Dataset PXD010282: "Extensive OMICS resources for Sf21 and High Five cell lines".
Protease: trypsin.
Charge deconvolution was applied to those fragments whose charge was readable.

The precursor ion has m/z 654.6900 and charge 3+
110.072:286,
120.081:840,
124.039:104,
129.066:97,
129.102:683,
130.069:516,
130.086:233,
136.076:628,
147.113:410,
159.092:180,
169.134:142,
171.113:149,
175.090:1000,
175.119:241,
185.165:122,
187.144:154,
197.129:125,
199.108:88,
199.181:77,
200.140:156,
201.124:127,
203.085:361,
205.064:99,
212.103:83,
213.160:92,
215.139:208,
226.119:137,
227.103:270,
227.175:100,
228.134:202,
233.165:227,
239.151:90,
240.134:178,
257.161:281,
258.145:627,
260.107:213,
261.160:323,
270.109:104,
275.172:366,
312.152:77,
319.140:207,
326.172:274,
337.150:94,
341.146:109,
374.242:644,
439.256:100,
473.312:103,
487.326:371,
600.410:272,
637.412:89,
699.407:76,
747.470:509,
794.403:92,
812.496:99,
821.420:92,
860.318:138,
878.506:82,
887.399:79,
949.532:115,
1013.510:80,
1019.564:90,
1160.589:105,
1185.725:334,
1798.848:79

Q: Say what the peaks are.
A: 120.081 = imm F; 129.066 = internal-AG; 129.102 = y1-18; 130.086 = y1-17; 147.113 = y1; 175.090 = a2; 185.165 = internal-VL-28; 199.108 = internal-PE-28; 199.181 = internal-LL-28; 200.140 = internal-VQ-28; 203.085 = b2; 205.064 = internal-GM(ox); 213.160 = internal-VL; 227.103 = internal-PE; 227.175 = internal-LL; 228.134 = internal-VQ; 233.165 = internal-LF-28; 257.161 = y2-18; 258.145 = y2-17; 260.107 = b3; 261.160 = internal-LF; 275.172 = y2; 326.172 = internal-PEV; 374.242 = y3; 439.256 = internal-PEVL; 473.312 = internal-VLFL; 487.326 = y4; 600.410 = y5; 699.407 = internal-PEVLFL; 1185.725 = y10

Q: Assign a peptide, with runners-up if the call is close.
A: MAGM(ox)QNKPEVLFLLVQK [0.99]

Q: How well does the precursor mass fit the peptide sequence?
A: Calc. m/z 654.6899, error +0.2 ppm.

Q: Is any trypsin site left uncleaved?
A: There are none.

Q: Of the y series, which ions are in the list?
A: y1, y2, y3, y4, y5 and y10.

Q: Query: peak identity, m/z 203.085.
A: m/z 203.085: b2, the first 2 residues (MA), charge 1+.